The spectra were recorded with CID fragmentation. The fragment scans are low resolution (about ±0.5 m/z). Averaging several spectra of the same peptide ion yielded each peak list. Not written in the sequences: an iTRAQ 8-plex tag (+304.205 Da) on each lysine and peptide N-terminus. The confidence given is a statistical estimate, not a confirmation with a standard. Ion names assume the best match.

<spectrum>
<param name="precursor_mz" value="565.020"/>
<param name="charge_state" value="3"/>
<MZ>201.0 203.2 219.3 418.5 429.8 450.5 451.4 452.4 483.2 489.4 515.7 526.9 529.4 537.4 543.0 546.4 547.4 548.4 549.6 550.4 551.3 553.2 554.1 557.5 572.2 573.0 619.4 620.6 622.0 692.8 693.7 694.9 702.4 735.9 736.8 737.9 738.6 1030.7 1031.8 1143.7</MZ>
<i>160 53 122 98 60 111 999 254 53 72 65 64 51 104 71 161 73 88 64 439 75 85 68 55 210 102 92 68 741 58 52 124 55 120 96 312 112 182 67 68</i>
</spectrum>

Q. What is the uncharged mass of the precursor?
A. 1692.038 Da, from (m/z − 1.00728) × 3.

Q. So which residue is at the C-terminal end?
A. The residue is lysine (K).

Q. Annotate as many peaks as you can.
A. 451.4: y1 +K, 550.4: y2 +V, 418.5: y5++ +GDL, 553.2: y8++ +NVG, 489.4: b2 +AI, 702.4: b4 +VN, 429.8: b6++ +VG, 1030.7: b8 +GD, 515.7: b8++, 1143.7: b9 +L, 572.2: b9++, 622.0: b10++ +V, 452.4: y1 isotope, 551.3: y2 isotope, 1031.8: b8 isotope

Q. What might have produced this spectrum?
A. AIVNVGGDLVK (confidence 0.99)

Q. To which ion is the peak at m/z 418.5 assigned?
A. The ion observed at m/z 418.5 is y5++. It represents the last 5 residues (GDLVK), charge 2+.

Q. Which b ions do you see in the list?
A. b2, b4, b6, b8, b9 and b10.

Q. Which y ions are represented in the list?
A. y1, y2, y5 and y8.